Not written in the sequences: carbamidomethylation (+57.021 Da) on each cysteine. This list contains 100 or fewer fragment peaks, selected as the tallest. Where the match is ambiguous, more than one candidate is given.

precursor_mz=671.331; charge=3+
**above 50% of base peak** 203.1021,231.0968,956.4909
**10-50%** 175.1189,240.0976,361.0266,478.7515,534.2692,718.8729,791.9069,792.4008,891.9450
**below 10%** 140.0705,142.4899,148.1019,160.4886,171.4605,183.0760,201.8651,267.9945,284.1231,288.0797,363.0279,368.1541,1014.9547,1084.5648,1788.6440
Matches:
1) TEAQEQLQQPENAQNKR, probable
Modified residues: none | Molecular formula: C81H134N28O32 | Calculated mass: 2010.9719 Da | Bond coverage: 5 of 16 | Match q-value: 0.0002 | Protein match: Uncharacterized protein (TGGT1_240220, S7W071) | Position in protein: 959-975 | Taxon: Toxoplasma gondii | Precursor neutral mass: 2010.971 Da
Ion assignments: 175.1189 is y1; 203.1021 is a2; 231.0968 is b2; 284.1231 is b3-18; 478.7515 is y8^2+; 534.2692 is y9-17^2+; 718.8729 is y12-17^2+; 791.9069 is y13^2+; 956.4909 is y8; 1084.5648 is y9

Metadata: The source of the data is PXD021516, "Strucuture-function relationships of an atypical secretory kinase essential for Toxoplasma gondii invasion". Source species: Toxoplasma gondii GT1. Toxoplasma gondii tachyzoites with the rhoptry kinase RON13 knocked down were compared with parental parasites. RON4 was immunoprecipitated and analysed by mass spectrometry to study the RON complex. The study aims to show how RON13 affects phosphorylation and invasion. RON4 immunoprecipitate run into SDS-PAGE gel, in-gel trypsin digestion, nanoLC (Easy nLC 1000, C18) on Q Exactive Plus Orbitrap. The digestion used trypsin. Source instrument: Q Exactive Plus.